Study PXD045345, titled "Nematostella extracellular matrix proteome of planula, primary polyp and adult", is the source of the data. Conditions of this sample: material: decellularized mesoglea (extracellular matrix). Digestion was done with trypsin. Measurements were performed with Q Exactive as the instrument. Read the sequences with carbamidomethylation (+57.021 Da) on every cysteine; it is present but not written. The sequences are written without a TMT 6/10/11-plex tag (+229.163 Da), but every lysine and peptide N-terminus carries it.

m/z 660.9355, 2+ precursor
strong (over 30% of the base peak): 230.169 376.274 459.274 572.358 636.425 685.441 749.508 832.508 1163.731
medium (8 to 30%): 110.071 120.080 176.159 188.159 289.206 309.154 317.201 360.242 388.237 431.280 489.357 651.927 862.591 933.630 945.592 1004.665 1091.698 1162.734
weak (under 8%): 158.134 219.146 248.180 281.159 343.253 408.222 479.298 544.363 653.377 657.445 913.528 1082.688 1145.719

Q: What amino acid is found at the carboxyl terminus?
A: Lysine, written K.

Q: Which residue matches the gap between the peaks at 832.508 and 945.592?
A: They sit 113.084 apart, and that matches leucine or isoleucine (L/I) (residue mass 113.084).

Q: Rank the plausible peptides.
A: SAALIFLK (99%)

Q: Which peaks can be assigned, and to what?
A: [(376.274, "y1"), (489.357, "y2"), (636.425, "y3"), (749.508, "y4"), (862.591, "y5"), (933.630, "y6"), (1004.665, "y7"), (317.201, "b1"), (388.237, "b2"), (459.274, "b3"), (572.358, "b4"), (685.441, "b5"), (832.508, "b6"), (945.592, "b7"), (289.206, "a1"), (360.242, "a2"), (431.280, "a3"), (544.363, "a4"), (657.445, "a5"), (651.927, "parent-H2O^2+"), (120.080, "immonium F"), (230.169, "cleaved tag")]

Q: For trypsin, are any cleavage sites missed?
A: None.

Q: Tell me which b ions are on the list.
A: b1, b2, b3, b4, b5, b6 and b7.

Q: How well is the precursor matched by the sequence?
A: The computed m/z is 660.9364; the error is therefore -1.4 ppm.

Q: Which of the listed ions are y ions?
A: y1, y2, y3, y4, y5, y6 and y7.